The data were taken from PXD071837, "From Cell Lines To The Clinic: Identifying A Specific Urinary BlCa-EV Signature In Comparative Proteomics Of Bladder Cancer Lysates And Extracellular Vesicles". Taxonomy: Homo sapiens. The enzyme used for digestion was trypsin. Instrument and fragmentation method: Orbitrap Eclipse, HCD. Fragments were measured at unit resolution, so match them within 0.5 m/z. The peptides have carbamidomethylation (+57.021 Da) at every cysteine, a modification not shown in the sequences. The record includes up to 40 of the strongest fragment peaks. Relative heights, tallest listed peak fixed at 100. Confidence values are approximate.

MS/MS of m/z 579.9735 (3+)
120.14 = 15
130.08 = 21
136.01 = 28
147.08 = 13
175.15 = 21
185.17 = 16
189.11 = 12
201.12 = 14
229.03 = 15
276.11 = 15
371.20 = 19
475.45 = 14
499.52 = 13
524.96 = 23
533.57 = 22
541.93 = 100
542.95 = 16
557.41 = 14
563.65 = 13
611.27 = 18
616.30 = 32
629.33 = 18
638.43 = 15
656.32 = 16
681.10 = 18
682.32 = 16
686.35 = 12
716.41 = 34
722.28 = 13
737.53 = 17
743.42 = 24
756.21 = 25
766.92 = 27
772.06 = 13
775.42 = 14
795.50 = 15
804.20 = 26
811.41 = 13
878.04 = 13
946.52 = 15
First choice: LGSLWVPGGQGGSGNPVR
ID confidence: good
Formula: C76H120N24O23
Explained intensity: 34%
Bonds covered: 6 of 17
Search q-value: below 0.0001
Protein match: Antigen peptide transporter 1 (TAP1, Q03518)
Precursor neutral mass: 1736.899 Da
Order taken from the database: L1-W5, P7-Q10, S13-V17
Marked peaks: 541.93 (y12^2); 743.42 (y8); 175.15 (y1); 371.20 (y3 or b4); 629.33 (y6); 611.27 (y6-H2O); 656.32 (b6); 638.43 (b6-H2O); 557.41 (b5); 775.42 (y16-H2O^2); 686.35 (y7)